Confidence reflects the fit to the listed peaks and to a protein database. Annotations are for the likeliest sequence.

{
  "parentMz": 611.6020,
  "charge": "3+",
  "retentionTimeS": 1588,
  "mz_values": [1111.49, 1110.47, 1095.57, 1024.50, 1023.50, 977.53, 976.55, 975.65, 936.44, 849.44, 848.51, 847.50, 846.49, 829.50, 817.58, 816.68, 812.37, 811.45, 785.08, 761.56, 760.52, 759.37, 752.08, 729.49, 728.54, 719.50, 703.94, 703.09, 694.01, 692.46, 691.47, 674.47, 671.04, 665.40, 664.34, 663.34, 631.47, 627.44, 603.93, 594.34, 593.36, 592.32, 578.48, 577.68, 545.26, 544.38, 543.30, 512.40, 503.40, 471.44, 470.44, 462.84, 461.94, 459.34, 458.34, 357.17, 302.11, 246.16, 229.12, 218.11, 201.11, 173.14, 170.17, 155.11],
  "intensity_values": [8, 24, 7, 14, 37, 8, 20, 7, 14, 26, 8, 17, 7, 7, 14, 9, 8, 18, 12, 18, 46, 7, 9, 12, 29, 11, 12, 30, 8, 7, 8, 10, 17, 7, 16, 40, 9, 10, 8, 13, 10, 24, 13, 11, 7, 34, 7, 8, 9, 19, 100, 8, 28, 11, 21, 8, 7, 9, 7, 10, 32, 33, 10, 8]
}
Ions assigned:
y2: 246.16
y6: 691.47
y8++: 458.34
y13++: 703.09
y14++: 760.52
b2: 201.11
b10++: 503.40
y2-NH3: 229.12
y7-NH3: 811.45
y13-H2O++: 694.01
a2: 173.14
y5 or y10++: 544.38
y7-NH3 13C: 812.37
Rank 1: AEIDGEMGDSHM(ox)GLQAR
Confidence: probable, 85%
Other candidates: AEIDGEM(ox)GDSHMGLQAR - outside chance, 10%
Modified residues: oxidation on M12 | Chemical formula: C72H117N23O29S2 | Monoisotopic mass: 1831.7829 Da | Precursor error: +0.7 ppm | Matched intensity: 26% | Cleavages seen: 7 of 16 | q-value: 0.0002

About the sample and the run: The sample: organism: enrichment culture (Acetobacterium wieringae and Comamonas sp.); material: cells; medium: H2/bicarbonate minimal medium; treatment: no isoprene; time: 10 days. The peptides result from digestion with trypsin. The instrument in this experiment was Orbitrap Fusion Lumos; ions were fragmented by HCD. Fragment m/z values are accurate only to about 0.5.